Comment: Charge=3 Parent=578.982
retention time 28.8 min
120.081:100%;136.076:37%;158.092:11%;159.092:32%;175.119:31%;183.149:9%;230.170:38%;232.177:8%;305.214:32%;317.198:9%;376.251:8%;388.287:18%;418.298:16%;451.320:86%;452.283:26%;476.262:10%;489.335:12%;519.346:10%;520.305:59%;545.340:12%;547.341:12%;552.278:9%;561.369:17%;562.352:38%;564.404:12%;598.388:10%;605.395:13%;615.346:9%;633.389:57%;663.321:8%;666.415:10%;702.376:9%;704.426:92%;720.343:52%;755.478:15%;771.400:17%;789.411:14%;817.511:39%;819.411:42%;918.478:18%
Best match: [TMTpro]-FYSSFSGGFK[TMTpro]
Assignment confidence: very strong
Modifications: a TMTpro tag on the N-terminus and a TMTpro tag on K10 | Elemental formula: C71[13C]14H121N13[15N]4O21 | Calculated mass: 1733.9274 Da | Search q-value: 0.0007 | Stretches of unproven order: F5-G8
Assignments: 120.081: imm. F | 136.076: imm. Y | 305.214: cleaved tag | 451.320: y1 | 452.283: b1 | 598.388: y2 | 615.346: b2 | 702.376: b3 | 771.400: b4-H2O | 789.411: b4

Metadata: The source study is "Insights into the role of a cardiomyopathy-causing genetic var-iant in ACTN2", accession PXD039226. Species sampled: Mus musculus. E15.5 ventricular samples prepared and TMTpro 16-plex labelled with the EasyPep mini MS sample prep kit; LC-MS/MS on a Q Exactive HF; Proteome Discoverer 2.2 search against UniProt at 5% FDR. Conditions of this sample: strain: C57BL/6J; material: embryonic heart ventricle; time: embryonic day 15.5; multiplexed genotypes: wild type and homozygous Actn2 p.Met228Thr (6 each). Proteins were proteolysed with trypsin. What were the spectra measured on? Q Exactive HF.